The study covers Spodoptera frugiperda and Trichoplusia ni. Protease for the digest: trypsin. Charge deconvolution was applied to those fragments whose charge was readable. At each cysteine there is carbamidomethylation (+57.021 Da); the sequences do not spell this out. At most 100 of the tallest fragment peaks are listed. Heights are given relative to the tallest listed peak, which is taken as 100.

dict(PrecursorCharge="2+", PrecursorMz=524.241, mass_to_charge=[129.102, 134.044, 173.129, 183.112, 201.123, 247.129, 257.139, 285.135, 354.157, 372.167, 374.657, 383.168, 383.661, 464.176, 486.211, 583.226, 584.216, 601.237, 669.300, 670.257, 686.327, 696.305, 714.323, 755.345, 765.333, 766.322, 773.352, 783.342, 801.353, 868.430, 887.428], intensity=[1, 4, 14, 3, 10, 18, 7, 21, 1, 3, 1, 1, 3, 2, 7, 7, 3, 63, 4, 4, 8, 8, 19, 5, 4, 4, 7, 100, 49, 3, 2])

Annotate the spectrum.
134.044 → y1
247.129 → y2
285.135 → b2
372.167 → b3
486.211 → b4
601.237 → b5
714.323 → b6
801.353 → b7
354.157 → b3-H2O
583.226 → b5-H2O
584.216 → b5-NH3
696.305 → b6-H2O
783.342 → b7-H2O
257.139 → a2
686.327 → a6
173.129 → internal LS-CO
183.112 → internal LS-H2O
201.123 → internal LS
464.176 → internal FSND

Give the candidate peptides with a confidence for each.
HFSNDLSID
Certainty: confident

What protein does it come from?
Inositol polyphosphate 5-phosphatase K isoform X1 (LOC118269157, A0A9R0EKN6, Spodoptera frugiperda), residues 555 to 563 (shared; other genes: 1).